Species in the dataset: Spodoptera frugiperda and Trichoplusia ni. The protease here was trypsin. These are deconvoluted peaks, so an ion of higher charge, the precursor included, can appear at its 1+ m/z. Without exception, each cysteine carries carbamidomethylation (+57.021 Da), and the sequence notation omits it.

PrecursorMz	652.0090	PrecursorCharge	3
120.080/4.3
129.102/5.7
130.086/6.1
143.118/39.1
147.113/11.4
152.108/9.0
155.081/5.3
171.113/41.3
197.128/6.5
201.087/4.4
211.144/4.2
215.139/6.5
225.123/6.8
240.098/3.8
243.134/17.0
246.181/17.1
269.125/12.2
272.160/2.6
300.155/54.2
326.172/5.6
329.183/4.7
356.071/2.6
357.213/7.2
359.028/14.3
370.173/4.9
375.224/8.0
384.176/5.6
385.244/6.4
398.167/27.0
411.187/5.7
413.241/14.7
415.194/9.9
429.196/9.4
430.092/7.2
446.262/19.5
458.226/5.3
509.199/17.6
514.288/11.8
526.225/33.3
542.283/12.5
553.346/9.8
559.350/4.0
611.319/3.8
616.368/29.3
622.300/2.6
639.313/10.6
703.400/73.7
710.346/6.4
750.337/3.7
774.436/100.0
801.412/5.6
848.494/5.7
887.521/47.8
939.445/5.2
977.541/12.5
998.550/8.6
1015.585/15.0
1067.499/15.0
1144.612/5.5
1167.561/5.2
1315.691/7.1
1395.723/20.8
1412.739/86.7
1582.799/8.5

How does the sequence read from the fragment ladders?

The uncharged mass of the precursor at m/z 652.0090 (3+) is 1953.005 Da.

y ladder, read from the C-terminal end, beginning with water plus a proton (19.018):
y1 147.113: +128.095 = K
y2 246.181: +99.068 = V
y3 375.224: +129.043 = E
y4 446.262: +71.038 = A
y5 559.350: +113.088 = L/I
y6 616.368: +57.018 = G
y7 703.400: +87.032 = S
y8 774.436: +71.036 = A
y9 887.521: +113.085 = L/I
y10 1015.585: +128.064 = Q
y? 1315.691: +300.106 = a gap, perhaps H + Y, or N + W
y? 1412.739: +97.048 = P
Taking the last y ion from MH+ leaves 541.27 = residues not identified by this step

b series | from N-terminus | start H+ (1.007):
b2 171.113: +170.106 = a gap, perhaps A + V, or G + L/I
b3 300.155: +129.042 = E
b4 413.241: +113.086 = L/I
b5 542.283: +129.042 = E
b? 939.445: +397.162 = residues not identified by this step
b? 1067.499: +128.054 = Q

The steps fix (170.106 Da)ELEP(300.106 Da)QLASGLAEVK, where a mass stands for residues that they leave open. I and L are not distinguished.

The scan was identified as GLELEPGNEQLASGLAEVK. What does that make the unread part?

170.106: GL, 170.106 by calculation
300.106: GNE, 300.107 by calculation
Calculated mass 1953.005 Da; observed 1953.005 Da.

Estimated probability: 99%
What each peak is: 147.113 [y1]; 246.181 [y2]; 375.224 [y3]; 446.262 [y4]; 559.350 [y5]; 616.368 [y6]; 703.400 [y7]; 774.436 [y8]; 887.521 [y9]; 1015.585 [y10]; 1315.691 [y13]; 1412.739 [y14]; 171.113 [b2]; 300.155 [b3]; 413.241 [b4]; 542.283 [b5]; 939.445 [b9]; 1067.499 [b10]; 129.102 [y1-H2O]; 130.086 [y1-NH3]; 357.213 [y3-H2O]; 998.550 [y10-NH3]; 1395.723 [y14-NH3]; 143.118 [a2]; 272.160 [a3]; 385.244 [a4]; 514.288 [a5]; 155.081 [internal PG]; 201.087 [internal AE]; 215.139 [internal LE-CO]; 225.123 [internal LE-H2O]; 243.134 [internal LE]; 269.125 [internal PGN]; 329.183 [internal LASG]; 398.167 [internal EPGN]; 526.225 [internal PGNEQ]; 639.313 [internal PGNEQL]